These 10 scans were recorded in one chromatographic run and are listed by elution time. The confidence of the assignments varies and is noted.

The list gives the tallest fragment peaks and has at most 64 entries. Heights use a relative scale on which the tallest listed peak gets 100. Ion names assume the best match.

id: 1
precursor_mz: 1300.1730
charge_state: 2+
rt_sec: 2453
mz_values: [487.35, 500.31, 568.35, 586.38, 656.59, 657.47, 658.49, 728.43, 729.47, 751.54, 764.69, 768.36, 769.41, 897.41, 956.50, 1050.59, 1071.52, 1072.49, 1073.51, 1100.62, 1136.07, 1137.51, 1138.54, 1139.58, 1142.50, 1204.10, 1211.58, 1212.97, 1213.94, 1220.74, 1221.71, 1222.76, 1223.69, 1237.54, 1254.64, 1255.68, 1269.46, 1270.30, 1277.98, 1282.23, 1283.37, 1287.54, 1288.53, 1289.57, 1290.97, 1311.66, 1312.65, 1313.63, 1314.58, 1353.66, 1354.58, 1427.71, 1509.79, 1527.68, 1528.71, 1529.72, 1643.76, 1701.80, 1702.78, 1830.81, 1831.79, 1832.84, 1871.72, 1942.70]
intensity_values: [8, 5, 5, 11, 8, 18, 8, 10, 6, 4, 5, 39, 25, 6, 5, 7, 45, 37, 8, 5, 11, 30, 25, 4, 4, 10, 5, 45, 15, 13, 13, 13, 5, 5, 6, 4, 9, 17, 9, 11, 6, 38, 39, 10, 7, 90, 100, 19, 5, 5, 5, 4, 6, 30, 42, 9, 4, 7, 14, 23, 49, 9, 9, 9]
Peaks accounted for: 487.35 b3, 500.31 y4, 568.35 b4-H2O, 586.38 b4, 656.59 y10++, 657.47 b5, 658.49 b5 isotope, 728.43 b6, 729.47 b6 isotope, 768.36 y7, 897.41 y8, 956.50 b7, 1071.52 b8, 1072.49 b8 isotope, 1212.97 b19++, 1237.54 y9-NH3, 1254.64 y9, 1255.68 y9 isotope, 1269.46 b10-H2O, 1287.54 b10, 1311.66 y10, 1509.79 y12-H2O, 1527.68 y12, 1701.80 b12, 1830.81 b13
Best candidate: [TMT6plex]-VASVAAC[Nethylmaleimide]DTDGK[TMT6plex]EPGNPLDR via the M+1 peak [80%] or [TMT6plex]-VASVAAC[Nethylmaleimide]DTDGK[TMT6plex]EPGN[Deamidated]PLDR [15%]
From protein: Transcription elongation factor, mitochondrial (Tefm, Q5SSK3)

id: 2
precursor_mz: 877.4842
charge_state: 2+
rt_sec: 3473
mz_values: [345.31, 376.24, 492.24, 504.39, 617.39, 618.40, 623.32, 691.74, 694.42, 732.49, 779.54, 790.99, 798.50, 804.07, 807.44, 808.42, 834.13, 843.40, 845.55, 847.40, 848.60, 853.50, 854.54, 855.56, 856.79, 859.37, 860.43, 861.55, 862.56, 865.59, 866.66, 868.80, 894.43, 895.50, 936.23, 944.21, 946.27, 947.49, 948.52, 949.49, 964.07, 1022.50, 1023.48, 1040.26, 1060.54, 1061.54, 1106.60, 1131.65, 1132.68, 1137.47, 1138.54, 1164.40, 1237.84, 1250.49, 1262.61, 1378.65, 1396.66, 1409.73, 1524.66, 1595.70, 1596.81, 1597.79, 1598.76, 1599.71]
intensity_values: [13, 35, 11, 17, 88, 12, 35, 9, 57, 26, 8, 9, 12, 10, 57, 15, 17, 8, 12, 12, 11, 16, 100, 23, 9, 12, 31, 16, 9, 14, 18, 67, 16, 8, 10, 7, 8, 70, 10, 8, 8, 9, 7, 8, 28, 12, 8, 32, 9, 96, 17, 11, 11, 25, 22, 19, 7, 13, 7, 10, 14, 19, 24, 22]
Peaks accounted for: 345.31 b1, 376.24 y1, 492.24 b2, 504.39 y2, 617.39 y3, 618.40 y3 isotope, 623.32 b3, 694.42 b4, 732.49 y4, 779.54 a5, 807.44 b5, 808.42 b5 isotope, 843.40 y5-NH3, 860.43 y5, 861.55 y5 isotope, 868.80 p-H2O++, 894.43 b6, 895.50 b6 isotope, 947.49 y6, 948.52 y6 isotope, 1022.50 b7, 1023.48 b7 isotope, 1060.54 y7, 1061.54 y7 isotope, 1131.65 y8, 1132.68 y8 isotope, 1137.47 b8, 1138.54 b8 isotope, 1250.49 b9, 1262.61 y9, 1378.65 b10, 1409.73 y10
Best candidate: [TMT6plex]-S[Formyl]FMALSQDIQK[TMT6plex] [90%]
Chemical formula: C72[13C]8H130N16[15N]2O23S; Theoretical neutral mass: 1752.9486 Da; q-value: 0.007; From protein: Caprin-1 (Caprin1, Q60865)

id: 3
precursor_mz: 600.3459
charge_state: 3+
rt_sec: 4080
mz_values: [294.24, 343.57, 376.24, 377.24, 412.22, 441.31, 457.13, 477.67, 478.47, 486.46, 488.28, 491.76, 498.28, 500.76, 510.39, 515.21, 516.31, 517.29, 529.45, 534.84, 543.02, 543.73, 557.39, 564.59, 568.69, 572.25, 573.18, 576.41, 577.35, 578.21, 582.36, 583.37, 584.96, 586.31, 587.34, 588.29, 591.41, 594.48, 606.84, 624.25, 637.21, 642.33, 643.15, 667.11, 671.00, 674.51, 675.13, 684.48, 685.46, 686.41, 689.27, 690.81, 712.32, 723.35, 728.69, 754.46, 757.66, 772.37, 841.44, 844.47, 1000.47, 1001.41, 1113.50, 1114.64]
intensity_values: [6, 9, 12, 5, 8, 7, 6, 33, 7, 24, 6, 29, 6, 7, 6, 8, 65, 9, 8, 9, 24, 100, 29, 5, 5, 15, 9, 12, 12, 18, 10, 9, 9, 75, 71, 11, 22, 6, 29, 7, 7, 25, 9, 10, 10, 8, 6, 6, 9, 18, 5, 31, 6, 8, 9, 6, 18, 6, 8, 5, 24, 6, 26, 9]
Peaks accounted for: none made
Best candidate: unknown

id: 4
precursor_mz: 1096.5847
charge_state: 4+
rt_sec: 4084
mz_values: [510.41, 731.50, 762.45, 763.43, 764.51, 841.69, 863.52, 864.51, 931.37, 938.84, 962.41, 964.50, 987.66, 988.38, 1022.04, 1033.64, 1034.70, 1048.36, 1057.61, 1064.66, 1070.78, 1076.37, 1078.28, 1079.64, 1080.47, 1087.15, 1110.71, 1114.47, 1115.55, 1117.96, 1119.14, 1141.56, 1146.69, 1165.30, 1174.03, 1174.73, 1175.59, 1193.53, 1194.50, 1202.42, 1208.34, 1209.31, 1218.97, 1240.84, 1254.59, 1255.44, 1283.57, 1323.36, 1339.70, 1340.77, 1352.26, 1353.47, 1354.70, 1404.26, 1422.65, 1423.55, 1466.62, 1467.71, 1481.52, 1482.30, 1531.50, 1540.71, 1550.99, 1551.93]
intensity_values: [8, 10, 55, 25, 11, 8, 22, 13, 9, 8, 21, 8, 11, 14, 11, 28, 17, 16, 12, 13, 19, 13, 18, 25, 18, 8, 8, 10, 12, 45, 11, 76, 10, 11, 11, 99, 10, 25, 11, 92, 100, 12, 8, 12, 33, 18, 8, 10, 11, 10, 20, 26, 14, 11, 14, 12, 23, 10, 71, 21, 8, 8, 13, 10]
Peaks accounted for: 731.50 b5, 762.45 y5, 763.43 y5 isotope, 863.52 y6, 864.51 y6 isotope, 931.37 b7, 1033.64 y8, 1034.70 y8 isotope, 1146.69 y9, 1254.59 b20++, 1283.57 y10, 1352.26 b22++, 1422.65 b12, 1423.55 b12 isotope
Best candidate: [TMT6plex]-DVSAEAESSSMVPVTTEEAK[TMT6plex]PVPMPAHIAVTPSTTK[TMT6plex] via the M+1 peak [90%]
Chemical formula: C182[13C]12H320N43[15N]3O63S2; Theoretical neutral mass: 4381.3005 Da; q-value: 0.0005; From protein: Rap guanine nucleotide exchange factor 2 (Rapgef2, Q8CHG7)

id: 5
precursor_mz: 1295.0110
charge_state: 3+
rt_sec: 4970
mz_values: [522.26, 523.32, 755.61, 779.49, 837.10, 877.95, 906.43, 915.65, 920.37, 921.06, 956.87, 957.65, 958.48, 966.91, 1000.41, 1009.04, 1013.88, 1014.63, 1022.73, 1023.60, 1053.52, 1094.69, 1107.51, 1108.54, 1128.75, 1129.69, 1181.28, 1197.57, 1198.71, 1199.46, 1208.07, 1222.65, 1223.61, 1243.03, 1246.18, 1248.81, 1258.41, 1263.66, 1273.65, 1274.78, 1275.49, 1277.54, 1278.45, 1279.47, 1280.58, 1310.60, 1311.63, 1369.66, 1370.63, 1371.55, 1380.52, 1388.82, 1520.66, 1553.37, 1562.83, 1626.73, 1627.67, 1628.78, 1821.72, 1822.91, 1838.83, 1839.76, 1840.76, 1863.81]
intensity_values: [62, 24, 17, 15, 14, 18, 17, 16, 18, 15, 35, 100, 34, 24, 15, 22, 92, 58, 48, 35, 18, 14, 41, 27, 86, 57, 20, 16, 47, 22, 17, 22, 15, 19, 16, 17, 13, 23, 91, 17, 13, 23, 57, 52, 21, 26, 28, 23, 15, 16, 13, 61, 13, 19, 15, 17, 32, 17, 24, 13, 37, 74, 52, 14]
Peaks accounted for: 779.49 y5, 915.65 b11++, 957.65 b5, 958.48 b5 isotope, 1009.04 y24+++, 1022.73 b13++, 1094.69 b6, 1107.51 y8, 1108.54 y8 isotope, 1128.75 b15++, 1198.71 b17-H2O++, 1208.07 b17++, 1222.65 y9, 1223.61 y9 isotope, 1369.66 y10, 1370.63 y10 isotope, 1553.37 y25-H2O++, 1626.73 y13, 1838.83 y15
Best candidate: [TMT6plex]-K[TMT6plex]GDVVHC[Nethylmaleimide]WYTGTLPDGTVFDTNIQTSSK[TMT6plex] via the M+1 peak [90%]
Chemical formula: C165[13C]12H272N39[15N]3O53S; Theoretical neutral mass: 3880.9914 Da; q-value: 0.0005; From protein: Peptidyl-prolyl cis-trans isomerase FKBP3 (Fkbp3, Q62446)

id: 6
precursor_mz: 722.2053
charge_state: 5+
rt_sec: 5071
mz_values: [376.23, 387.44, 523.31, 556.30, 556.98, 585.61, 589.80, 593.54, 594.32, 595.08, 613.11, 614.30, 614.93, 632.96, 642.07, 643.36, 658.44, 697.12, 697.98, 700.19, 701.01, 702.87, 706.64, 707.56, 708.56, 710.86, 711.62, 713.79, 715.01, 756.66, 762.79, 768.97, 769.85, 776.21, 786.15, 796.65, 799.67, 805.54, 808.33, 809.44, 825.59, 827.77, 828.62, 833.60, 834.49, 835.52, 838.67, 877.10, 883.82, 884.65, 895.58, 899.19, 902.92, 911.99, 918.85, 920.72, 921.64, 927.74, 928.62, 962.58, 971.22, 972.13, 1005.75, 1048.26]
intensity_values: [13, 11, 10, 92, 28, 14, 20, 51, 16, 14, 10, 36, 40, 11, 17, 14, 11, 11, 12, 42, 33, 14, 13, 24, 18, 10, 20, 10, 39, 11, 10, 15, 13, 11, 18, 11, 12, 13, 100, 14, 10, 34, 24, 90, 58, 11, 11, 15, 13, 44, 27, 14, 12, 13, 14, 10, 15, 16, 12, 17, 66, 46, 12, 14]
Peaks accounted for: 376.23 y1, 523.31 y2, 556.30 y13+++, 593.54 y8++, 614.30 y15+++ or b7++, 658.44 b4, 700.19 y10++, 827.77 b11++, 833.60 y13++, 877.10 y14++, 920.72 y15++, 927.74 b13++, 971.22 b14++, 1048.26 b16++
Best candidate: [TMT6plex]-LEGEIK[TMT6plex]VPDVDISSPGINVEAPDIHM[Oxidation]K[TMT6plex] via the M+1 peak [95%]
Chemical formula: C151[13C]12H268N35[15N]3O50S; Theoretical neutral mass: 3604.9631 Da; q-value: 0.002; From protein: AHNAK nucleoprotein (Ahnak, E9Q616)

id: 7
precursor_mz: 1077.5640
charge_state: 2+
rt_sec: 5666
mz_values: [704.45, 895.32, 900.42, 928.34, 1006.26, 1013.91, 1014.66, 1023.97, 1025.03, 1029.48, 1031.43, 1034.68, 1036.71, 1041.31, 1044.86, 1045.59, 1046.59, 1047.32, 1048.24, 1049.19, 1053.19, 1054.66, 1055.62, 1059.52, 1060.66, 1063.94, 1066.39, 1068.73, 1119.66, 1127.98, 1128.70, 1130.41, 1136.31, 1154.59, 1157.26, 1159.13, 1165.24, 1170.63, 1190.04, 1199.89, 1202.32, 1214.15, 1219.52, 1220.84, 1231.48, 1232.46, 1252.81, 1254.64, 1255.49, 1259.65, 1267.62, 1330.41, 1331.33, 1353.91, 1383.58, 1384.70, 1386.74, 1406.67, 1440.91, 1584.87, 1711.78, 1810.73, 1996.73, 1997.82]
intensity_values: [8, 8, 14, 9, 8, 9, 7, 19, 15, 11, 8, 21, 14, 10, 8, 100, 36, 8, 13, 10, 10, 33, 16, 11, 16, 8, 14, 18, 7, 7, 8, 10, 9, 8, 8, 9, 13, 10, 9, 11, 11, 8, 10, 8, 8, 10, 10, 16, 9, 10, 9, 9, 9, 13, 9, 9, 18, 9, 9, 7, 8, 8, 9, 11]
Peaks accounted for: 895.32 y6, 900.42 b6, 1014.66 b7-NH3, 1031.43 b7, 1068.73 p-H2O++, 1130.41 b8, 1254.64 y9, 1255.49 y9 isotope, 1259.65 b9, 1383.58 y10, 1384.70 y10 isotope, 1406.67 b10, 1711.78 y13, 1810.73 y14
Best candidate: [TMT6plex]-NVQAEEMVEFS[Formyl]SGLK[TMT6plex] [20%] or [TMT6plex]-NVQAEEMVEFSS[Formyl]GLK[TMT6plex] [20%] or another sequence or form [60%]

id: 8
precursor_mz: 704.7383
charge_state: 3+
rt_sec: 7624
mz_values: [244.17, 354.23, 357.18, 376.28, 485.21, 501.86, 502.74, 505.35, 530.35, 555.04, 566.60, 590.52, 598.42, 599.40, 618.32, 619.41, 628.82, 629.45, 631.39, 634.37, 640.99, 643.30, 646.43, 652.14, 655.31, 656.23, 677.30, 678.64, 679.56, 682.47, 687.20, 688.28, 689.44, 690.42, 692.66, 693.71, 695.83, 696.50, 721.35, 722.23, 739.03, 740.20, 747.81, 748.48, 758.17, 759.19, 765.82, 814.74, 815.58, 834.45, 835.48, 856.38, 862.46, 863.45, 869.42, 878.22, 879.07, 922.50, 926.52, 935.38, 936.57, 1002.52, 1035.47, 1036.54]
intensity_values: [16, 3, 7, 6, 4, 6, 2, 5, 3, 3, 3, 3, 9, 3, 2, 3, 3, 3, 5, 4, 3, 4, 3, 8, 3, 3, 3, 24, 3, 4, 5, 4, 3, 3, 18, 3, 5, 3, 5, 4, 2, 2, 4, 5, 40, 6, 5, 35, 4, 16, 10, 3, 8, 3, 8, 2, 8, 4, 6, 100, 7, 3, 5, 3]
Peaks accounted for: 244.17 y2, 357.18 y3, 485.21 y4, 598.42 y5, 599.40 y5 isotope, 692.66 b11-H2O++, 721.35 b4, 758.17 b12++, 814.74 b13++, 834.45 b5, 835.48 b5 isotope, 869.42 b14-H2O++, 935.38 b15++, 1002.52 b7
Best candidate: [TMT6plex]-NITYLPAGQS[Formyl]VLLQLPQ [35%] or another sequence or form [65%]

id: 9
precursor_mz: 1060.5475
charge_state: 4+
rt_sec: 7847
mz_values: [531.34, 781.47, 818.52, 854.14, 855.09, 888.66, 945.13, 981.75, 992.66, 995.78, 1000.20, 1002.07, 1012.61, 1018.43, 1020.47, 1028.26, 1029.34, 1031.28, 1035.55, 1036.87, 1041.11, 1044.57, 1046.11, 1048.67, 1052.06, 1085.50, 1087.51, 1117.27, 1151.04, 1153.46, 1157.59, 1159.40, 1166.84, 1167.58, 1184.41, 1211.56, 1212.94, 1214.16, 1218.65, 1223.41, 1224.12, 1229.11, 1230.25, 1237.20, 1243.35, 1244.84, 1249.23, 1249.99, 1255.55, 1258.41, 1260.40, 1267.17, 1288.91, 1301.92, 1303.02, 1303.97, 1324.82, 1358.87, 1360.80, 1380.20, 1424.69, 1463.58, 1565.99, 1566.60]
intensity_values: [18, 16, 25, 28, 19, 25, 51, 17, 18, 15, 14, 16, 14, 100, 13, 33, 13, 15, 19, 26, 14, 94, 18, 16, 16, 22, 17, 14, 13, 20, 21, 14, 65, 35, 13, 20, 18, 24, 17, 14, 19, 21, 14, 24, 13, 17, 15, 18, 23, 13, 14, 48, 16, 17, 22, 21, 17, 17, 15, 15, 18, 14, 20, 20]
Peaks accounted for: 531.34 b3, 781.47 b5, 818.52 b12++, 854.14 b13++, 1028.26 y15++, 1035.55 b16++, 1044.57 y24+++, 1085.50 y16++, 1087.51 y25+++, 1153.46 y27+++, 1166.84 y17++, 1167.58 y8-NH3, 1214.16 b20++ or y18-H2O++, 1223.41 y18++, 1255.55 b30+++, 1358.87 y21++, 1424.69 y22++, 1565.99 y24++
Best candidate: [TMT6plex]-SVDLHPTEPWMLASLYNGSVC[Nethylmaleimide]VWNHETQTLVK[TMT6plex] via the M+1 peak [35%] or [TMT6plex]-SVDLHPTEPWMLASLYNGSVC[Nethylmaleimide]VWNHETQ[Deamidated]TLVK[TMT6plex] [10%] or [TMT6plex]-SVDLHPTEPWMLASLYN[Deamidated]GSVC[Nethylmaleimide]VWNHETQTLVK[TMT6plex] [5%] or [TMT6plex]-SVDLHPTEPWMLASLYNGSVC[Nethylmaleimide]VWN[Deamidated]HETQTLVK[TMT6plex] [5%] or another sequence or form [45%]

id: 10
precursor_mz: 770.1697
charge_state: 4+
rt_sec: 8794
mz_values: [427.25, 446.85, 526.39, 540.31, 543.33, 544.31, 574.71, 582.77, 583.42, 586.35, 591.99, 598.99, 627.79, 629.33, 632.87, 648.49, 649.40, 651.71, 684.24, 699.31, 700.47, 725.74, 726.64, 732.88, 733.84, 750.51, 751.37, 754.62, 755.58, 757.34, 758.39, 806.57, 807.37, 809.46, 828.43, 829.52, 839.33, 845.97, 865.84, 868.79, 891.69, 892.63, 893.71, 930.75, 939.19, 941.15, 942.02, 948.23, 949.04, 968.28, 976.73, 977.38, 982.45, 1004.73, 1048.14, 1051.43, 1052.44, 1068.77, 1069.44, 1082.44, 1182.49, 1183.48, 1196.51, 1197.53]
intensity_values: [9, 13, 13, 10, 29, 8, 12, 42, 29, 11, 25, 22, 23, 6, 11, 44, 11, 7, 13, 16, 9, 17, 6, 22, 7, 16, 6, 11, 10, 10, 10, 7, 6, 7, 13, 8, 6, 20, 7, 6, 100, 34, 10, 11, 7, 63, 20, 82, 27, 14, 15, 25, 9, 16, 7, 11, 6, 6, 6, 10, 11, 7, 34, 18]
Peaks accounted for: 543.33 b3, 544.31 b3 isotope, 598.99 y10++, 629.33 y4, 648.49 b10++, 699.31 y15+++, 757.34 y5, 828.43 y6, 829.52 y6 isotope, 891.69 y12++, 941.15 b12++, 948.23 y13++, 982.45 b7, 1004.73 y14++, 1048.14 y15++, 1051.43 b8-H2O, 1052.44 b8-H2O isotope, 1068.77 b15++, 1069.44 b8, 1082.44 y9-NH3, 1182.49 b9, 1183.48 b9 isotope, 1196.51 y10, 1197.53 y10 isotope
Best candidate: [TMT6plex]-EALPGGC[Nethylmaleimide]SLIC[Nethylmaleimide]K[TMT6plex]PSALAQC[Nethylmaleimide]LLR via the M+1 peak [99%]
Chemical formula: C130[13C]8H228N32[15N]2O38S3; Theoretical neutral mass: 3075.6325 Da; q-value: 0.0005; From protein: Protein ABHD15 (Abhd15, Q5F2F2)

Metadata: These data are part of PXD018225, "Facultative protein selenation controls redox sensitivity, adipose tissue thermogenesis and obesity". Source organism: Mus musculus. The digesting enzyme was trypsin. Instrument: LTQ Orbitrap Velos (fragmentation by CID). Expect fragment mass errors of up to 0.5 m/z.